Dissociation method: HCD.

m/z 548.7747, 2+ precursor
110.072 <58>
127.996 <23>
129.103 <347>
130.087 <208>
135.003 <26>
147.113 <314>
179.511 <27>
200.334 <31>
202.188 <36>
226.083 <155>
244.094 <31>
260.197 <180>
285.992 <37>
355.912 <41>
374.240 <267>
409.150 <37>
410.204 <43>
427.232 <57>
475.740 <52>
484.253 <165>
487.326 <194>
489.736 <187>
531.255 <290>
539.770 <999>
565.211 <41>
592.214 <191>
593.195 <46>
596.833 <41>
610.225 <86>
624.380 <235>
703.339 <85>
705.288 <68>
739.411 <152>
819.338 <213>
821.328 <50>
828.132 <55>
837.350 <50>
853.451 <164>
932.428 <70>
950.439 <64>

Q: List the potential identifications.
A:
* ENNN[Deamidated]HINLK (confidence 90%)
* ENN[Deamidated]NHINLK (confidence 5%)

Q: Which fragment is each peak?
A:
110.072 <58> [immonium H]
127.996 <23> [?]
129.103 <347> [y1-H2O]
130.087 <208> [y1-NH3]
135.003 <26> [?]
147.113 <314> [y1]
179.511 <27> [?]
200.334 <31> [?]
202.188 <36> [?]
226.083 <155> [b2-H2O]
244.094 <31> [b2]
260.197 <180> [y2]
285.992 <37> [?]
355.912 <41> [?]
374.240 <267> [y3]
409.150 <37> [?]
410.204 <43> [?]
427.232 <57> [y7 2+]
475.740 <52> [y8-NH3 2+]
484.253 <165> [y8 2+]
487.326 <194> [y4]
489.736 <187> [?]
531.255 <290> [?]
539.770 <999> [precursor-H2O 2+]
565.211 <41> [?]
592.214 <191> [b5-H2O]
593.195 <46> [b5-NH3]
596.833 <41> [?]
610.225 <86> [b5]
624.380 <235> [y5]
703.339 <85> [?]
705.288 <68> [?]
739.411 <152> [y6]
819.338 <213> [b7-H2O]
821.328 <50> [?]
828.132 <55> [?]
837.350 <50> [b7]
853.451 <164> [y7]
932.428 <70> [b8-H2O]
950.439 <64> [b8]

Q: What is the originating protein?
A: Small ubiquitin-related modifier 4 (SUMO4, Q6EEV6), residues 13 to 21.